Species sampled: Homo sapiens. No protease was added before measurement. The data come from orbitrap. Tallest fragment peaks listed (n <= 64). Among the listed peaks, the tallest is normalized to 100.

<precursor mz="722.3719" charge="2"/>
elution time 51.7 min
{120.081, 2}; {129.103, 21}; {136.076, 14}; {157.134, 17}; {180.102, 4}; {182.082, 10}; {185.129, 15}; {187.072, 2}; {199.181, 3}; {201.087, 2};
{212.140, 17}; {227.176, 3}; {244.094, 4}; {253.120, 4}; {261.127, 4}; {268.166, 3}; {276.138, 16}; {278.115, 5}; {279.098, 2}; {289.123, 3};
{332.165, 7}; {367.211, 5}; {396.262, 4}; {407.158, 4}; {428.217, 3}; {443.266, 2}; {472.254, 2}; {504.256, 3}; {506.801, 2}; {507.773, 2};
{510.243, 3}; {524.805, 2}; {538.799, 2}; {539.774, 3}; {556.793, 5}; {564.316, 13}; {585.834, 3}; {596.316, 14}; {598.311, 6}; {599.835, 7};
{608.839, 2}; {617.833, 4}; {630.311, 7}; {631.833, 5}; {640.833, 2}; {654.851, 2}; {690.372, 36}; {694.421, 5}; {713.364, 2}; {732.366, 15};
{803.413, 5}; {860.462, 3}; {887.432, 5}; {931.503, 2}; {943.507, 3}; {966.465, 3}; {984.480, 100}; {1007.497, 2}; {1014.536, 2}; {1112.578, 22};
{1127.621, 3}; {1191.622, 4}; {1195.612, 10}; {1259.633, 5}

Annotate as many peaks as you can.
182.08 (y1+ +Y), 253.12 (y2+ +A), 887.43 (y7+), 984.48 (y8+ +P), 1112.58 (y9+ +K), 556.79 (y9++), 630.31 (y10++ +M[Oxidation]), 185.13 (b2+ +AL), 332.17 (b3+ +M[Oxidation]), 538.80 (b9++), 1191.62 (b10+ +D), 596.32 (b10++), 631.83 (b11++ +A), 966.47 (y8-H2O+), 1195.61 (y10-CH4SO+), 598.31 (y10-CH4SO++), 268.17 (b3-CH4SO+), 396.26 (b4-CH4SO+), 1127.62 (b10-CH4SO+), 157.13 (a2+), 690.37 (precursor-CH4SO++), 713.36 (precursor-H2O++), 187.07 (internal-DA), 261.13 (internal-LM[Oxidation]), 276.14 (internal-M[Oxidation]K), 279.10 (internal-YD), 732.37 (internal-PSRLYD), 136.08 (imm Y)

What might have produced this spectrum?
ALM[Oxidation]KPSRLYDAY, probability 99%

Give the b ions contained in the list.
b2, b3, b9, b10 and b11.

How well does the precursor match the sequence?
The computed m/z is 722.3687; the error is therefore +4.5 ppm.

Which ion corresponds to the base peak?
m/z 984.480 is due to y8+, that is, the last 8 residues (PSRLYDAY), charge 1+.